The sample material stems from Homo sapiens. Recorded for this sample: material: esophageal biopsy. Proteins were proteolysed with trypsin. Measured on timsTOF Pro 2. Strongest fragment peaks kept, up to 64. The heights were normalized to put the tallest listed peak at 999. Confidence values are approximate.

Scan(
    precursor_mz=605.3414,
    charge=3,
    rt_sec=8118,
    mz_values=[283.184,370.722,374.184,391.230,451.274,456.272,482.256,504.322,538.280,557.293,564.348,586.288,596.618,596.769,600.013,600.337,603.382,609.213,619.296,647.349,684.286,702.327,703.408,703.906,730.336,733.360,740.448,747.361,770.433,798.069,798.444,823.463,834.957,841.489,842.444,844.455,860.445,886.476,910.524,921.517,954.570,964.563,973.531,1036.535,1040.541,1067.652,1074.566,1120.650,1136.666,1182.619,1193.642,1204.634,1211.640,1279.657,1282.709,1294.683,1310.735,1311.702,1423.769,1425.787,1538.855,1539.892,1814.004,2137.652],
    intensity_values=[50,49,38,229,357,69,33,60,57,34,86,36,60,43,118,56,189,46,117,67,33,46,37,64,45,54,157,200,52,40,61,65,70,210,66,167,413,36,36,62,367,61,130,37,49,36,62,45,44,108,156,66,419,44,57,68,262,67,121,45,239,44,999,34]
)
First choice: KFDLDQLITHVLPFK
Conf.: 99%
Modifications: none
Elemental formula: C87H136N20O22
Theoretical neutral mass: 1813.0138 Da
Precursor error: -6.3 ppm
Share of listed intensity explained: 67%
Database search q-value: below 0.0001
Protein: All-trans-retinol dehydrogenase [NAD(+)] ADH7 (ADH7, P40394)
Location: 351-365
Observed mass: 1813.002 Da
Residues the ladder does not order: K1-F2, D3-L4, P13-K15
Assignments: 370.722 y(6)^2, 374.184 b(6)^2, 391.230 y(3), 504.322 y(4), 603.382 y(5), 619.296 b(5), 647.349 b(11)-NH3^2, 703.408 y(12)-H2O^2, 703.906 y(12)-NH3^2, 730.336 b(6)-NH3, 740.448 y(6), 747.361 b(6), 823.463 y(7)-H2O, 834.957 y(14)-NH3^2, 841.489 y(7), 842.444 b(7)-H2O, 860.445 b(7), 954.570 y(8), 973.531 b(8), 1067.652 y(9), 1074.566 b(9), 1193.642 b(10)-H2O, 1211.640 b(10), 1310.735 y(11), 1423.769 b(12), 1538.855 y(13), 1814.004 prec